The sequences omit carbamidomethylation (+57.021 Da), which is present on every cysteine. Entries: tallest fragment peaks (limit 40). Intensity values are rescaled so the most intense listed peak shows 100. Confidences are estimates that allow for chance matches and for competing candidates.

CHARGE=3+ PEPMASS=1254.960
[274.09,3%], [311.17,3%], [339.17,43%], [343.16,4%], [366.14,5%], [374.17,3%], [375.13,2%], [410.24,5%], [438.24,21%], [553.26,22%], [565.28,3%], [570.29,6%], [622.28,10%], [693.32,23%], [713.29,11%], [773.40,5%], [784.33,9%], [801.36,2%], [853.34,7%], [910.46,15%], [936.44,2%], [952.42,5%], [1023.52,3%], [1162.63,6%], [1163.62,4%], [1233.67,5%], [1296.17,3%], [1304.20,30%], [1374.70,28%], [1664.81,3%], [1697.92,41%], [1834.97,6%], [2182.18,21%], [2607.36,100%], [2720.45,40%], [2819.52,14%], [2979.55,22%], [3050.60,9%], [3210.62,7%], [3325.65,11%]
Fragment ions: {"y4": 565.28, "y8": 936.44, "y10": 1162.63, "y12": 1374.70, "y15": 1697.92, "y16": 1834.97, "y19": 2182.18, "y23": 2607.36, "y23 2+": 1304.20, "y24": 2720.45, "y25": 2819.52, "y26": 2979.55, "y27": 3050.60, "y28": 3210.62, "y29": 3325.65, "b3": 339.17, "b4": 438.24, "b5": 553.26, "b6": 713.29, "b7": 784.33, "b30-NH3 2+": 1664.81, "a3": 311.17, "a4": 410.24, "int QVD": 343.16, "int VDC": 375.13}
Possible sequences:
1. [Gln->pyro-Glu]-QVQVDCACVLPAQEPHLHPLLPDLLNSAVFQDR (probable, 90%)
Formula: C166H260N46O50S2
Explained intensity: 82%
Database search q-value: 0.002
Taxon: Mus musculus
Measured neutral mass: 3761.858 Da
Order not fixed by the main ion series: Q1-Q3, P11-E14, P15-L17, P19-L21, P22-D23, N26-V29, F30-R33

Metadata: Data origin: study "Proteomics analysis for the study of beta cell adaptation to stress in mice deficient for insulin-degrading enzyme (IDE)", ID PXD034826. The analysed material came from Mus musculus. The sample: strain: NOD; material: pancreatic islets. The enzyme used for digestion was trypsin. The peptides were measured on timsTOF. These are deconvoluted peaks, so an ion of higher charge, the precursor included, can appear at its 1+ m/z.